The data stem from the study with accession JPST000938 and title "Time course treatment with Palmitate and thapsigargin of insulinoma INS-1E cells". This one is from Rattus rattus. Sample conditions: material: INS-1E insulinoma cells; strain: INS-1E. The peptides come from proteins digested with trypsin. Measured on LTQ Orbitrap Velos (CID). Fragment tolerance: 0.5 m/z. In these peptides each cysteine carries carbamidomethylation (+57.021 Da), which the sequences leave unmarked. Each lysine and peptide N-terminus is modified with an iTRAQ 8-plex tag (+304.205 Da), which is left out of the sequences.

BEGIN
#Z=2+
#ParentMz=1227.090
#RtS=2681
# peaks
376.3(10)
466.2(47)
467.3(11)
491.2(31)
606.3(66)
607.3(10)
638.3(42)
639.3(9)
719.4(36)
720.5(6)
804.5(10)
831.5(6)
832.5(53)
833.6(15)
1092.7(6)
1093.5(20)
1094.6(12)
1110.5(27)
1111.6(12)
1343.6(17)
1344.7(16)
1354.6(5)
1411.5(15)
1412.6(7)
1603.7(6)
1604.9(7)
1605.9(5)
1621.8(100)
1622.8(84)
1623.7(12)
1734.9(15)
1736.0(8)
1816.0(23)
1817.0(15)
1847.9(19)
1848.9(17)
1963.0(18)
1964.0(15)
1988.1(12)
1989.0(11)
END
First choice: ADDLLPLGEDQTQDGDFGSR (0.99)
Mods: only the fixed ones; Formula: C96[13C]7H161N28[15N]O40; Calculated mass: 2452.1661 Da; Intensity explained: 98%; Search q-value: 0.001; Protein match: U4/U6.U5 tri-snRNP-associated protein 1 (Sart1, Q5XIW8); Residues: 420-439; Observed mass: 2452.165 Da; Order not shown by the fragments: P6-L7, E9-D10, Q11-D14, G15-D16, F17-R20
Ions assigned: 1621.8 -> y15, 1622.8 -> y15 13C, 606.3 -> b3, 832.5 -> b5, 466.2 -> y4, 638.3 -> y6, 719.4 -> b4, 491.2 -> b2, 1110.5 -> y10, 1816.0 -> b14, 1093.5 -> y10-NH3, 1847.9 -> y17, 1963.0 -> y18, 1343.6 -> b10, 1848.9 -> y17 13C, 1344.7 -> b10 13C, 833.6 -> b5 13C, 1411.5 -> y13, 1817.0 -> b14 13C, 1964.0 -> y18 13C, 1734.9 -> y16, 1111.6 -> y10 13C, 1988.1 -> b16, 1094.6 -> y10-NH3 13C, 467.3 -> y4 13C, 1989.0 -> b16 13C, 607.3 -> b3 13C, 804.5 -> a5, 376.3 -> b1, 639.3 -> y6 13C, 1736.0 -> y16 13C, 1604.9 -> y15-NH3, 1412.6 -> y13 13C, 1603.7 -> y15-H2O, 720.5 -> b4 13C, 1092.7 -> y10-H2O, 1605.9 -> y15-NH3 13C, 1354.6 -> y12